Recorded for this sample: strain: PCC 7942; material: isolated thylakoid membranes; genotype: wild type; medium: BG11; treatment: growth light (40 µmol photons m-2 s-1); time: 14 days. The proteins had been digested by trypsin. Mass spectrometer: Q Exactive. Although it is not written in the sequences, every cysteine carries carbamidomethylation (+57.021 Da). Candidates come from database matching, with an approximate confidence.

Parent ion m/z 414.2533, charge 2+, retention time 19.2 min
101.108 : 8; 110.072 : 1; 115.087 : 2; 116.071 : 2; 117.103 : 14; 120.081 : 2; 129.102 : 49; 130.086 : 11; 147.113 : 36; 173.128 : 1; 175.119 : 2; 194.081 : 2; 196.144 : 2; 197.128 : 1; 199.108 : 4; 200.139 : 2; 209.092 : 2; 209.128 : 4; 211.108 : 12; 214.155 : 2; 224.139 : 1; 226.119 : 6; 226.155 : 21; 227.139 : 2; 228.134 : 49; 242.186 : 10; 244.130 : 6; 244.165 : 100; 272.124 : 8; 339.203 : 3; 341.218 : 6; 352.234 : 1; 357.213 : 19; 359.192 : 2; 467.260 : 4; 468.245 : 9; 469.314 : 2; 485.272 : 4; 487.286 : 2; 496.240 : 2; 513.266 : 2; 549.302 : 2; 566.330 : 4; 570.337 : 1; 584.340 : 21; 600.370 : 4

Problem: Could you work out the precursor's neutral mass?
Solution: Applying (m/z − 1.00728) × 2 yields 826.492 Da.

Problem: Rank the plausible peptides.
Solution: VQIKDPK
Confidence: 0.99

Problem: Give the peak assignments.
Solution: y1 +K at 147.113, y2 +P at 244.165, y3 +D at 359.192, y4 +K at 487.286, y5 +I at 600.370, b2 +VQ at 228.134, b3 +I at 341.218, b4 +K at 469.314, b5 +D at 584.340, y1-H2O at 129.102, y1-NH3 at 130.086, y2-NH3 at 227.139, b2-NH3 at 211.108, b4-H2O^2+ at 226.155, b5-H2O at 566.330, a2 at 200.139, internal IK at 242.186, internal KD at 244.130, internal IKD at 357.213, internal QIKD at 485.272, immonium K at 101.108